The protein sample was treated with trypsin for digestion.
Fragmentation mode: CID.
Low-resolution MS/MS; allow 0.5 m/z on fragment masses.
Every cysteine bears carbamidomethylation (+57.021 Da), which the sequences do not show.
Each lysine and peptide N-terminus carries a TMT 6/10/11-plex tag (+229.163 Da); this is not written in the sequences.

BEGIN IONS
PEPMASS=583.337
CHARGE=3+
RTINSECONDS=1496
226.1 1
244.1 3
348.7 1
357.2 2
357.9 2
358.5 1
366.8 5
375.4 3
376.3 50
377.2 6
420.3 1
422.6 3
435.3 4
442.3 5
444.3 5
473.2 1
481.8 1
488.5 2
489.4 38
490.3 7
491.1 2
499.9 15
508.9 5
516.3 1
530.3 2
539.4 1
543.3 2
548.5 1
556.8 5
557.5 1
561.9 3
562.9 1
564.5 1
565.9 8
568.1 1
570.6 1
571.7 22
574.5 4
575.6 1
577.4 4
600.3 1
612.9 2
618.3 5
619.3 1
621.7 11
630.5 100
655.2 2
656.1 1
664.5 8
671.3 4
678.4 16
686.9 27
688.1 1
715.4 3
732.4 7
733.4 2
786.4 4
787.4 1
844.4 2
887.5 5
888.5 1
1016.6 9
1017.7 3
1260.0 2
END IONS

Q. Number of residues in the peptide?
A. 11 residues in total.

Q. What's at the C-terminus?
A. Lysine (K).

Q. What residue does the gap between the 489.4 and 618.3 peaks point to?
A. Peak-to-peak difference 128.9; matches glutamate (E), residue mass 129.0.

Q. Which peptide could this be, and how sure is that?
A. LVTQDTENELK, fairly high

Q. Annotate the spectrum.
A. 630.5 [b9²⁺]; 376.3 [y1]; 489.4 [y2]; 686.9 [b10²⁺]; 499.9 [b7-H2O²⁺]; 621.7 [b9-H2O²⁺ or b9-NH3²⁺]; 1016.6 [b7]; 565.9 [b8²⁺]; 490.3 [y2+i]; 732.4 [y4]; 377.2 [y1+i]; 618.3 [y3]; 444.3 [b6²⁺]; 887.5 [b6]; 508.9 [b7²⁺]; 442.3 [b2]; 366.8 [y4²⁺]; 556.8 [b8-H2O²⁺]; 786.4 [b5]; 577.4 [prec-H2O³⁺]; 671.3 [b4]; 435.3 [b6-H2O²⁺]; 715.4 [y4-NH3]; 1017.7 [b7+i]; 543.3 [b3]; 530.3 [y7-H2O²⁺]; 733.4 [y4+i]; 787.4 [b5+i]; 619.3 [y3+i]; 888.5 [b6+i]

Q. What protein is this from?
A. Signal transducer and activator of transcription 5A (STAT5A, P42229), residues 153 to 163 (other genes whose proteins hold it: 1).

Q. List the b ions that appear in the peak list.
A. b2, b3, b4, b5, b6, b7, b8, b9 and b10.

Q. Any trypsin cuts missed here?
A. The peptide contains none.